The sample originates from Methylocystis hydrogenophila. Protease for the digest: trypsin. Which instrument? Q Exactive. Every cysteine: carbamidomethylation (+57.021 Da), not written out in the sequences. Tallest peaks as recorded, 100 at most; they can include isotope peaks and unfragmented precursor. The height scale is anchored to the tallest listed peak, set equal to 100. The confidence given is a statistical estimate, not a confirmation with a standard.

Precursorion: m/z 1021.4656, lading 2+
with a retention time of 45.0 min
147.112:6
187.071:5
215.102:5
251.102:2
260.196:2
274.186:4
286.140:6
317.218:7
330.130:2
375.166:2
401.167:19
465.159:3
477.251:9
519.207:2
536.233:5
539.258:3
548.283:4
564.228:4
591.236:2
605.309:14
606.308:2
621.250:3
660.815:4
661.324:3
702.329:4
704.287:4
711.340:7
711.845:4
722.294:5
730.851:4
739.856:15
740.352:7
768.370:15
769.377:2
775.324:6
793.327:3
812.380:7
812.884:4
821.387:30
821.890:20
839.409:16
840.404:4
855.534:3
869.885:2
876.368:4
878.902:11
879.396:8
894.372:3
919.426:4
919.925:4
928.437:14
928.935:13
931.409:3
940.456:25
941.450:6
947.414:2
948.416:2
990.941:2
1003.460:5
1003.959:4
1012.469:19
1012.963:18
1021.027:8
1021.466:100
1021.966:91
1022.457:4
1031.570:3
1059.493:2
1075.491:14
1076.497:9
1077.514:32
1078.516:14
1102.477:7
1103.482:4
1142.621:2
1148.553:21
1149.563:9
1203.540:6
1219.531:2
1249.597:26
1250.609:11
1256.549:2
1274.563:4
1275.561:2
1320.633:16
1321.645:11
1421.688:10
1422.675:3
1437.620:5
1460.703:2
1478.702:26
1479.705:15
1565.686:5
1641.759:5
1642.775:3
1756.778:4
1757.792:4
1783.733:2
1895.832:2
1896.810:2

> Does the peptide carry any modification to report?
No, there is none to report.

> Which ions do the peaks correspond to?
1021.466 precursor^2, 1021.966 precursor^2 iso1, 1077.514 y10, 821.387 y16^2, 1249.597 y12, 1478.702 y15, 940.456 y9, 1148.553 y11, 821.890 y16^2 iso1, 1012.469 precursor-H2O^2, 401.167 b4, 1012.963 precursor-H2O^2 iso1, 1320.633 y13, 839.409 y8, 1479.705 y15 iso1, 768.370 y7, 739.856 y15^2, 1078.516 y10 iso1, 928.437 y18^2, 605.309 y6, 928.935 y18^2 iso1, 878.902 y17^2, 1250.609 y12 iso1, 1321.645 y13 iso1, 1421.688 y14, 477.251 y4, 1149.563 y11 iso1, 879.396 y17^2 iso1, 711.340 y14^2, 740.352 y15^2 iso1, 812.380 y16-H2O^2, 317.218 y3, 1102.477 b11, 286.140 b3, 1203.540 b12, 775.324 b8-H2O, 147.112 y1, 215.102 int(DV), 1437.620 b14, 722.294 b7, 536.233 a5, 1565.686 b16, 187.071 b2, 1641.759 y16, 660.815 y13^2, 1274.563 b13, 812.884 y16-H2O^2 iso1, 564.228 b5, 548.283 y5, 1103.482 b11 iso1, 876.368 b9-H2O, 730.851 y15-H2O^2, 919.426 y18-H2O^2, 704.287 b7-H2O, 1757.792 y17 iso1, 1756.778 y17, 711.845 y14^2 iso1, 919.925 y18-H2O^2 iso1, 702.329 y14-H2O^2, 793.327 b8, 1642.775 y16 iso1, 621.250 b6, 894.372 b9, 539.258 y10^2, 606.308 y6 iso1, 1895.832 b19, 947.414 b10-H2O, 1460.703 y15-H2O, 330.130 int(DVD), 769.377 y7 iso1, 1059.493 y10-H2O, 1275.561 b13 iso1, 260.196 y2, 869.885 y17-H2O^2, 1256.549 b13-H2O, 948.416 b10-H2O iso1

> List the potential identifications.
* ADVDYGTATAHTAYGACGIK - near certain

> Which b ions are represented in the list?
b2, b3, b4, b5, b6, b7, b8, b9, b11, b12, b13, b14, b16 and b19.

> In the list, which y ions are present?
y1, y2, y3, y4, y5, y6, y7, y8, y9, y10, y11, y12, y13, y14, y15, y16, y17 and y18.

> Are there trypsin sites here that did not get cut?
No missed cleavages.

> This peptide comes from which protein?
Small ribosomal subunit protein uS3 (rpsC, A0A9W6GX96, Methylocystis echinoides), residues 180 to 199 (shared; other genes: 1).